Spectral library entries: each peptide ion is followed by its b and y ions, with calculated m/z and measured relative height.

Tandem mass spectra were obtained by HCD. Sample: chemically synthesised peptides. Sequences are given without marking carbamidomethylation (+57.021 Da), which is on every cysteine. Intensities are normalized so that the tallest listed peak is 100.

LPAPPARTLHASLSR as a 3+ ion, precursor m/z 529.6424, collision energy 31
[175.119, 4%] "y1" | [211.144, 14%] "b2" | [282.181, 5%] "b3" | [335.685, 2%] "y6^2" | [520.802, 3%] "y9^2" |
[527.811, 1%] "b10^2" | [533.304, 4%] "y5" | [556.320, 1%] "y10^2" | [604.847, 30%] "y11^2" | [606.846, 1%] "b12^2" |
[653.373, 100%] "y12^2" | [670.363, 3%] "y6" | [688.891, 68%] "y13^2" | [737.418, 34%] "y14^2" | [804.473, 1%] "b8"

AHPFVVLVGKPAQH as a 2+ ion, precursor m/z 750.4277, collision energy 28
[156.077, 74%] "y1" | [209.103, 74%] "b2" | [452.225, 26%] "y4" | [453.224, 9%] "b4" | [552.293, 16%] "b5" |
[637.342, 28%] "y6" | [646.380, 100%] "y12^2" | [651.361, 11%] "b6" | [736.410, 25%] "y7" | [764.445, 8%] "b7" |
[849.494, 16%] "y8" | [863.514, 17%] "b8" | [948.562, 22%] "y9" | [1048.630, 10%] "b10" | [1291.752, 69%] "y12"

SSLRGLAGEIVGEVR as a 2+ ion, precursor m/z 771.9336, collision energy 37
[175.071, 7%] "b2" | [175.119, 75%] "y1" | [274.187, 100%] "y2" | [444.257, 18%] "b4" | [460.251, 9%] "y4" |
[501.278, 2%] "b5" | [559.320, 11%] "y5" | [672.404, 10%] "y6" | [685.399, 11%] "b7" | [742.421, 3%] "b8" |
[858.468, 22%] "y8" | [871.463, 32%] "b9" | [929.505, 25%] "y9" | [984.547, 16%] "b10" | [1042.589, 6%] "y10" |
[1083.616, 10%] "b11" | [1099.611, 17%] "y11" | [1140.637, 7%] "b12" | [1269.680, 12%] "b13"

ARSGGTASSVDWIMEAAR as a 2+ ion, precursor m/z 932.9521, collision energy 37
[175.119, 39%] "y1" | [228.146, 9%] "b2" | [246.156, 7%] "y2" | [317.193, 23%] "y3" | [446.236, 5%] "y4" |
[495.236, 7%] "b11^2" | [577.276, 11%] "y5" | [588.276, 5%] "b12^2" | [601.305, 4%] "b7" | [688.337, 8%] "b8" |
[690.360, 7%] "y6" | [775.369, 6%] "b9" | [874.438, 7%] "b10" | [876.440, 90%] "y7" | [989.465, 100%] "b11" |
[991.467, 18%] "y8" | [1090.535, 11%] "y9" | [1175.544, 21%] "b12" | [1177.567, 11%] "y10" | [1264.599, 24%] "y11" |
[1288.628, 8%] "b13" | [1335.636, 12%] "y12" | [1419.669, 5%] "b14" | [1493.705, 6%] "y14" | [1548.711, 5%] "b15" |
[1550.727, 10%] "y15" | [1619.748, 6%] "b16" | [1637.759, 17%] "y16"

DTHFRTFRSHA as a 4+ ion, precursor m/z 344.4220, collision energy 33
[217.082, 5%] "b2" | [227.114, 14%] "y2" | [292.160, 5%] "y7^3" | [309.161, 8%] "y5^2" | [314.146, 12%] "y3" |
[341.182, 57%] "y8^3" | [354.141, 2%] "b3" | [354.514, 1%] "b8^3" | [359.685, 7%] "y6^2" | [383.525, 2%] "b9^3" |
[386.869, 100%] "y9^3" | [420.551, 11%] "y10^3" | [437.736, 10%] "y7^2" | [470.247, 4%] "y4" | [511.270, 80%] "y8^2" |
[531.267, 2%] "b8^2" | [579.799, 11%] "y9^2" | [617.315, 3%] "y5" | [718.363, 8%] "y6"

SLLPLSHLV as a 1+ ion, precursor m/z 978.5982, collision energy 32
[201.123, 13%] "b2" | [314.207, 10%] "b3" | [368.229, 44%] "y3" | [411.260, 14%] "b4" | [455.261, 30%] "y4" |
[611.376, 12%] "b6" | [665.398, 100%] "y6" | [748.435, 38%] "b7" | [778.482, 15%] "y7" | [861.519, 36%] "b8"

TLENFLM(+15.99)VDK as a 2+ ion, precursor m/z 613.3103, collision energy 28
[147.113, 19%] "y1" | [215.139, 66%] "b2" | [262.140, 11%] "y2" | [344.182, 14%] "b3" | [361.208, 9%] "y3" |
[384.702, 3%] "y6^2" | [458.225, 6%] "b4" | [506.244, 5%] "y8^2" | [508.244, 22%] "y4" | [562.786, 9%] "y9^2" |
[605.293, 7%] "b5" | [621.328, 30%] "y5" | [768.396, 23%] "y6" | [882.439, 44%] "y7" | [1011.482, 100%] "y8"

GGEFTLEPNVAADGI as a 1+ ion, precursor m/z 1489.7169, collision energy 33
[244.093, 23%] "b3" | [304.150, 12%] "y3" | [391.161, 19%] "b4" | [446.225, 14%] "y5" | [492.209, 22%] "b5" |
[545.293, 15%] "y6" | [605.293, 14%] "b6" | [734.336, 21%] "b7" | [756.389, 100%] "y8" | [1044.500, 10%] "b10"

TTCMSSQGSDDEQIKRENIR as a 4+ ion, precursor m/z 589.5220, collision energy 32
[175.119, 2%] "y1" | [203.103, 11%] "b2" | [363.133, 8%] "b3" | [402.246, 2%] "y3" | [408.246, 1%] "y6^2" |
[434.237, 1%] "y10^3" | [464.788, 2%] "y7^2" | [494.174, 4%] "b4" | [501.590, 6%] "y12^3" | [520.597, 4%] "y13^3" |
[528.817, 10%] "y8^2" | [581.206, 2%] "b5" | [593.339, 21%] "y9^2" | [650.852, 29%] "y10^2" | [708.365, 27%] "y11^2" |
[751.882, 26%] "y12^2" | [780.392, 100%] "y13^2" | [887.938, 14%] "y15^2" | [931.454, 34%] "y16^2" | [996.974, 2%] "y17^2"